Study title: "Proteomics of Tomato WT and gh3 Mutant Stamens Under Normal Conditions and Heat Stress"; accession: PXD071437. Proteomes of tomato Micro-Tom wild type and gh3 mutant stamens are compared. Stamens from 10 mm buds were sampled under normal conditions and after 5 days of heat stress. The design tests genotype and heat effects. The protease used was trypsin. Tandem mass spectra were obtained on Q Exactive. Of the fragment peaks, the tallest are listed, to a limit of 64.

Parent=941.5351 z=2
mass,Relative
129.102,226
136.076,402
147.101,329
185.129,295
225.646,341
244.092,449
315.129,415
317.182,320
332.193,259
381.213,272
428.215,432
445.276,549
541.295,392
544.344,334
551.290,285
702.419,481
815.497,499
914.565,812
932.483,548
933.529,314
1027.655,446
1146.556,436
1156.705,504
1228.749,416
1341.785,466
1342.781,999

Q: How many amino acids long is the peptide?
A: 18 residues long.

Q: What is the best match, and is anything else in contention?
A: LADQLNAEIVLGTVLNAK - 99%

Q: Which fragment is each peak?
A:
y1-H2O+	129.102
b2+	185.129
int DQ	244.092
int ADQ	315.129
y3+	332.193
b4+	428.215
y4+	445.276
b5+	541.295
y5+	544.344
y7+	702.419
y8+	815.497
y9+	914.565
y10+	1027.655
y11+	1156.705
y13+	1341.785

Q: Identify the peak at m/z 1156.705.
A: m/z 1156.705 corresponds to y11+, i.e. the last 11 residues (EIVLGTVLNAK), charge 1+.